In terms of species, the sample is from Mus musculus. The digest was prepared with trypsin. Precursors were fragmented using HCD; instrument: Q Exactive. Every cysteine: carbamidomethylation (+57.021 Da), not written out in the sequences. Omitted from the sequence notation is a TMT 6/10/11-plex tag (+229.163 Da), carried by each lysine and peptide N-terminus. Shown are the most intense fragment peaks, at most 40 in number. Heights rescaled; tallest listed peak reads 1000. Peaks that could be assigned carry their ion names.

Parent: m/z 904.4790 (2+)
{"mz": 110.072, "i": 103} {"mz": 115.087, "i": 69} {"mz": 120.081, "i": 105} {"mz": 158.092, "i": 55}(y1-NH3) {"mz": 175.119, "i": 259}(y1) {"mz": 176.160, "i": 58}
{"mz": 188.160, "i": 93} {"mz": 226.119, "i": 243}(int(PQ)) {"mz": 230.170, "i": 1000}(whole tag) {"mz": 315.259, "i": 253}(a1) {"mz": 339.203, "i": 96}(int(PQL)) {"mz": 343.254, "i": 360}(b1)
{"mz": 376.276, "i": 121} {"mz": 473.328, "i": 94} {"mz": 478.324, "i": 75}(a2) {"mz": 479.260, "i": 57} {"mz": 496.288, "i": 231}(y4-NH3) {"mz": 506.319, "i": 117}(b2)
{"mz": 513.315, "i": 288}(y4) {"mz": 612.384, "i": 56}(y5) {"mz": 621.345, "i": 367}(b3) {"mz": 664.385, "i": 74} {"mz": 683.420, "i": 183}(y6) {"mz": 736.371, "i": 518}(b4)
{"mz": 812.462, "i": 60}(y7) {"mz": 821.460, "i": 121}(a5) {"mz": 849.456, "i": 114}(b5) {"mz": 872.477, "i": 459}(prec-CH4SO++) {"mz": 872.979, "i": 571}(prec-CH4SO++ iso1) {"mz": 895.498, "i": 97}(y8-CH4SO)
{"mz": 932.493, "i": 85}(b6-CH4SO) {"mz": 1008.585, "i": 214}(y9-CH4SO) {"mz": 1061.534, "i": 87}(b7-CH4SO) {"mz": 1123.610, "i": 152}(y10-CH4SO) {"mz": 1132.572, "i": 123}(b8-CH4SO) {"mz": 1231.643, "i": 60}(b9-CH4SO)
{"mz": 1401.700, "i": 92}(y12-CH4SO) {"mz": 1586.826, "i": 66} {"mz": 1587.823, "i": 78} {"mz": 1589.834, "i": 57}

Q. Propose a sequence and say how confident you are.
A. LYDDIM(+15.99)EAVPQLR (confidence 99%)